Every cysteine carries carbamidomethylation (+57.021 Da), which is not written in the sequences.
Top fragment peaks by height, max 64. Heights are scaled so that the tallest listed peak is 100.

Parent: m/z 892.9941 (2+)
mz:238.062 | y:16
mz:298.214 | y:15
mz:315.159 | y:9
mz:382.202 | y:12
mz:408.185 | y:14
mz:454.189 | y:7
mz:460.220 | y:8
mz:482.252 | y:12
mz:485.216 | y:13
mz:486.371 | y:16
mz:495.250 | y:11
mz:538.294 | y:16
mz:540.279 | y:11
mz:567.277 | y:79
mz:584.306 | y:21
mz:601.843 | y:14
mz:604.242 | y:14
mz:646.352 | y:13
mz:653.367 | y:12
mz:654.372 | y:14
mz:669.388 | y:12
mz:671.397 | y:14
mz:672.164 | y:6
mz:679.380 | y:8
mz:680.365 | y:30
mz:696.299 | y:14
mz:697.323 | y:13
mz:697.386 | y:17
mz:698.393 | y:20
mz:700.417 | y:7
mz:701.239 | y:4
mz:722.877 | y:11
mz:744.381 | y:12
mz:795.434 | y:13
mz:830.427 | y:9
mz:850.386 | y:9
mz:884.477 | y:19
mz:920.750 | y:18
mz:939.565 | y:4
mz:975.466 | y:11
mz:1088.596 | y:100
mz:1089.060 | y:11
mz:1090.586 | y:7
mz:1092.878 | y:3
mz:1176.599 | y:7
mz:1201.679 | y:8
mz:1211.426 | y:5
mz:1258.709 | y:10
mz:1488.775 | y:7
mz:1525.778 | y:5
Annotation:
486.371 → y4
1088.596 → y9
1201.679 → y10 +L
1258.709 → y11 +G
744.381 → y13^2 +DN
298.214 → b3 +ALL
584.306 → b6 +DNG
697.386 → b7 +L
1525.778 → b14
567.277 → b6-NH3
679.380 → b7-H2O
680.365 → b7-NH3
669.388 → a7
884.477 → prec-NH3^2
Peptide call: ALLDNGLPFNEDLIIK - 45%; ALLDNGIPFNEDLIIK - 45%
Mass alone cannot separate the I and L versions.

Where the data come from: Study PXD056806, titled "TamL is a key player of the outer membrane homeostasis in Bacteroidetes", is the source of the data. Organism of origin: Flavobacterium johnsoniae. Outer membrane or OMV proteins digested by FASP with trypsin; nanoLC (C18 Aurora 25 cm, 60 min gradient) on timsTOF Pro with DDA-PASEF. Conditions of this sample: medium: CYE medium. The enzyme used for digestion was trypsin. The experiment used timsTOF Pro as its mass spectrometer.